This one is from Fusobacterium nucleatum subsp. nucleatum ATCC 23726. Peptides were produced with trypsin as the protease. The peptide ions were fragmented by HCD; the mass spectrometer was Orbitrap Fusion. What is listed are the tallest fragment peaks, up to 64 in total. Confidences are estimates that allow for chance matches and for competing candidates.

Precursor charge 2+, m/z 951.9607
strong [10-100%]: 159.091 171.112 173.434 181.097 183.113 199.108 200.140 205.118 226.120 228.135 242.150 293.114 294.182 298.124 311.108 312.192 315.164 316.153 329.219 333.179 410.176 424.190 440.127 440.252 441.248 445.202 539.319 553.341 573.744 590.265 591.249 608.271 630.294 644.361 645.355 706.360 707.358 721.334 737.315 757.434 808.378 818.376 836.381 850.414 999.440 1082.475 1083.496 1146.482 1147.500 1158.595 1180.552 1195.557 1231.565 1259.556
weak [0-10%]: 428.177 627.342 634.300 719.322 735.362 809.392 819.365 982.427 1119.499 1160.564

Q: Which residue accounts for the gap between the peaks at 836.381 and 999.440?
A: That is a gap of 163.059, so it matches tyrosine (Y) (residue mass 163.063).

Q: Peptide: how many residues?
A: It has 16 residues.

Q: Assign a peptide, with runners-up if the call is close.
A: DSNKYEVYM[Oxidation]LPTLQVS
Probability correct: 99%

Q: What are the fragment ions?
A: 205.12: y2 | 333.18: y3 | 644.36: y6 | 757.43: y7 | 445.20: b4 | 608.27: b5 | 737.32: b6 | 836.38: b7 | 999.44: b8 | 1146.48: b9 | 573.74: b9++ | 1259.56: b10 | 630.29: b10++ | 315.16: y3-H2O | 316.15: y3-NH3 | 627.34: y6-NH3 | 428.18: b4-NH3 | 590.27: b5-H2O | 591.25: b5-NH3 | 818.38: b7-H2O | 819.37: b7-NH3 | 982.43: b8-NH3 | 1082.48: b9-CH4SO | 1231.57: a10 | 294.18: int. LPT-H2O | 312.19: int. LPT | 410.18: int. VYM[Oxidation] | 424.19: int. YM[Oxidation]L | 440.25: int. PTLQ | 539.32: int. PTLQV

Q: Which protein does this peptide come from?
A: Major outer membrane protein (HMPREF0397_1003, D5RCR8), residues 308 to 323.

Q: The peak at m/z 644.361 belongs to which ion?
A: The ion at m/z 644.361 is y6, corresponding to the last 6 residues (PTLQVS), charge 1+.